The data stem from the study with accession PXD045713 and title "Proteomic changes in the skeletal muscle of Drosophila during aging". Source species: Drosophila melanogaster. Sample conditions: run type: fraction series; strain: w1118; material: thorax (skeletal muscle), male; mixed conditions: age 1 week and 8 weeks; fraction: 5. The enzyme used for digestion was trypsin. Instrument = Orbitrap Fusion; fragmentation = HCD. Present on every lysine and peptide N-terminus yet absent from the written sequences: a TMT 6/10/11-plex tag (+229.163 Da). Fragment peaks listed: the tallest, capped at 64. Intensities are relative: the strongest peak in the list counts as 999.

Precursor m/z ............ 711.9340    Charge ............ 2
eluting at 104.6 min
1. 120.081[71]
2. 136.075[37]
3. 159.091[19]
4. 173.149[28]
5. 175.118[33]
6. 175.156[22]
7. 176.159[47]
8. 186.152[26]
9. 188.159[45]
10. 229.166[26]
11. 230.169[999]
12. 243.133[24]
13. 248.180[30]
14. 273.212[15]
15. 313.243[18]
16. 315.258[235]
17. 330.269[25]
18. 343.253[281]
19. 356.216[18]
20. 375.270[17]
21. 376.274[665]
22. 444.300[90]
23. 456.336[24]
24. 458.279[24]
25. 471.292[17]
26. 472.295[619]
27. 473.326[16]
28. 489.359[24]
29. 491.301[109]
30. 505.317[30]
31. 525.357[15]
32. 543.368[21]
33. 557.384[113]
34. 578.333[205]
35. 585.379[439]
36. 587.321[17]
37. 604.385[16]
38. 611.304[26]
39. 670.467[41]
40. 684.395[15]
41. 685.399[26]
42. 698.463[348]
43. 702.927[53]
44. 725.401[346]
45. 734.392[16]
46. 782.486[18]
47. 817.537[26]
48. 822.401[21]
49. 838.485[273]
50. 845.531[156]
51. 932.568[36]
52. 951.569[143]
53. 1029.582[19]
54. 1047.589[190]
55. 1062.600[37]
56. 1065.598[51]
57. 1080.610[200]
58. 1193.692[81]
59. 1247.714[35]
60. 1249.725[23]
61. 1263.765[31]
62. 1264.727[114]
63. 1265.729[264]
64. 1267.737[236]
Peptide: IEIIFSDK (prob. 99%)
Elemental formula: C61[13C]8H113N11[15N]2O18
Monoisotopic mass: 1421.8536 Da
Intensity explained: 79%
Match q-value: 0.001
Protein: Ubiquitin carboxyl-terminal hydrolase 7 (Usp7, Q9VYQ8)
Taxon: Drosophila melanogaster
Precursor neutral mass: 1421.853 Da
Peak identities:
1. 120.081[71] = immonium F
2. 136.075[37] = n/a
3. 159.091[19] = n/a
4. 173.149[28] = n/a
5. 175.118[33] = n/a
6. 175.156[22] = n/a
7. 176.159[47] = n/a
8. 186.152[26] = n/a
9. 188.159[45] = n/a
10. 229.166[26] = n/a
11. 230.169[999] = cleaved tag
12. 243.133[24] = EI internal
13. 248.180[30] = n/a
14. 273.212[15] = n/a
15. 313.243[18] = n/a
16. 315.258[235] = a1
17. 330.269[25] = n/a
18. 343.253[281] = b1
19. 356.216[18] = EII internal
20. 375.270[17] = n/a
21. 376.274[665] = y1
22. 444.300[90] = a2
23. 456.336[24] = n/a
24. 458.279[24] = n/a
25. 471.292[17] = n/a
26. 472.295[619] = b2
27. 473.326[16] = n/a
28. 489.359[24] = n/a
29. 491.301[109] = y2
30. 505.317[30] = n/a
31. 525.357[15] = n/a
32. 543.368[21] = n/a
33. 557.384[113] = a3
34. 578.333[205] = y3
35. 585.379[439] = b3
36. 587.321[17] = n/a
37. 604.385[16] = n/a
38. 611.304[26] = n/a
39. 670.467[41] = a4
40. 684.395[15] = n/a
41. 685.399[26] = n/a
42. 698.463[348] = b4
43. 702.927[53] = parent-H2O++
44. 725.401[346] = y4
45. 734.392[16] = n/a
46. 782.486[18] = n/a
47. 817.537[26] = a5
48. 822.401[21] = n/a
49. 838.485[273] = y5
50. 845.531[156] = b5
51. 932.568[36] = b6
52. 951.569[143] = y6
53. 1029.582[19] = b7-H2O
54. 1047.589[190] = b7
55. 1062.600[37] = y7-H2O
56. 1065.598[51] = n/a
57. 1080.610[200] = y7
58. 1193.692[81] = n/a
59. 1247.714[35] = n/a
60. 1249.725[23] = n/a
61. 1263.765[31] = n/a
62. 1264.727[114] = n/a
63. 1265.729[264] = n/a
64. 1267.737[236] = n/a